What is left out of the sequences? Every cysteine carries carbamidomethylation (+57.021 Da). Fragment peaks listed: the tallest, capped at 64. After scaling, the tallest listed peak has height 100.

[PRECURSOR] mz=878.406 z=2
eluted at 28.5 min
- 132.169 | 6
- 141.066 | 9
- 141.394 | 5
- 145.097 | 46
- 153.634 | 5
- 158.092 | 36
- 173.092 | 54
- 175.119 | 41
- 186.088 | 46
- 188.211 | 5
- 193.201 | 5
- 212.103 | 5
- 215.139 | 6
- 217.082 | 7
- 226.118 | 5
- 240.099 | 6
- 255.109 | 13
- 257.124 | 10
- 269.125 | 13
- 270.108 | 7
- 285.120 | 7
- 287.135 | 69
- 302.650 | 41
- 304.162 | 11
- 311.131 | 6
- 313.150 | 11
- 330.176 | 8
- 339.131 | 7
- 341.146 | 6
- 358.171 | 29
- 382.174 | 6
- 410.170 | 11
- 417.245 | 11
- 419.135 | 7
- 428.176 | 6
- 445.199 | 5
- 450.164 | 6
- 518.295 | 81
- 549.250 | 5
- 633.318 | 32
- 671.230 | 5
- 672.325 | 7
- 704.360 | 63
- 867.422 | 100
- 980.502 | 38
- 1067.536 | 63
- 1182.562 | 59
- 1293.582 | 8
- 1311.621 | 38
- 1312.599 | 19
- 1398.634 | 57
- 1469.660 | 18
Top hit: TANASEDSLYADTLER
Reliability: 99%
Modified residues: none
Chemical formula: C72H114N20O31
Calculated mass: 1754.7959 Da
Intensity explained: 83%
Bond coverage: 14 of 15
Neutral mass: 1754.797 Da
Residues whose order the peaks leave open: T1-A2
Annotation: [(145.097, "a(2)"), (158.092, "y(1)-NH3"), (173.092, "b(2)"), (175.119, "y(1)"), (186.088, "internal-AN"), (215.139, "internal-TL"), (217.082, "internal-SE"), (257.124, "internal-ANA"), (269.125, "b(3)-H2O"), (270.108, "b(3)-NH3"), (287.135, "b(3)"), (304.162, "y(2)"), (330.176, "a(4)"), (341.146, "b(4)-NH3"), (358.171, "b(4)"), (417.245, "y(3)"), (428.176, "b(5)-NH3"), (445.199, "b(5)"), (518.295, "y(4)"), (633.318, "y(5)"), (704.360, "y(6)"), (867.422, "y(7)"), (980.502, "y(8)"), (1067.536, "y(9)"), (1182.562, "y(10)"), (1293.582, "y(11)-H2O"), (1311.621, "y(11)"), (1398.634, "y(12)"), (1469.660, "y(13)")]

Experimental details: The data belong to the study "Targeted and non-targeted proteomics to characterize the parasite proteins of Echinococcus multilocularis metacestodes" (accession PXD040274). Sample origin: Echinococcus multilocularis. Experimental condition: material: metacestode vesicle tissue; method: nanoLC C18, Q Exactive, data-dependent label-free. The digest was prepared with trypsin. Ions fragmented via HCD.